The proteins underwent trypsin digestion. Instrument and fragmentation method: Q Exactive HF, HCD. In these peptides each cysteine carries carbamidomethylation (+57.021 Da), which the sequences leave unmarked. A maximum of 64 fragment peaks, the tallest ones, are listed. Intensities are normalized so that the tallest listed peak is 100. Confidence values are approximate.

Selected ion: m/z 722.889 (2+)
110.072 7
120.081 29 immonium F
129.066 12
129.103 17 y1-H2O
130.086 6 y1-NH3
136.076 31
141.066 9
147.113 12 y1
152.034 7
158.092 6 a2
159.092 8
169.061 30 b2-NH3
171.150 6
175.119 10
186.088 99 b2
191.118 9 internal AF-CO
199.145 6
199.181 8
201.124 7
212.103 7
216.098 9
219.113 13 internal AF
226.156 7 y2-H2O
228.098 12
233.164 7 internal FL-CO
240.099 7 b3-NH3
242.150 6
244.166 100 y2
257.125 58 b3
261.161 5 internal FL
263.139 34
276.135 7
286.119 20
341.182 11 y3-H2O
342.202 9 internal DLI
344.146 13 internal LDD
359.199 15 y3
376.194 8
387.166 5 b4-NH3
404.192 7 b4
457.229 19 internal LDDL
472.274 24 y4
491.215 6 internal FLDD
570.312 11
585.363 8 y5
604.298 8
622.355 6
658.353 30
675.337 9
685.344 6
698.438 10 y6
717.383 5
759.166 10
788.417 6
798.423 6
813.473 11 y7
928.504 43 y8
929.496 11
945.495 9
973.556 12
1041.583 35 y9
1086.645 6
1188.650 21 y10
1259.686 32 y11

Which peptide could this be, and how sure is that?
GQAFLDDLILDPK 0.99

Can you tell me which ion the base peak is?
m/z 244.166 is y2: the last 2 residues (PK), charge 1+.

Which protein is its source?
Protein leg1b (leg1b, Q4QRF7), residues 335 to 347.

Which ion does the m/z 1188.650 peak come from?
The peak at m/z 1188.650 is y10: the last 10 residues (FLDDLILDPK), charge 1+.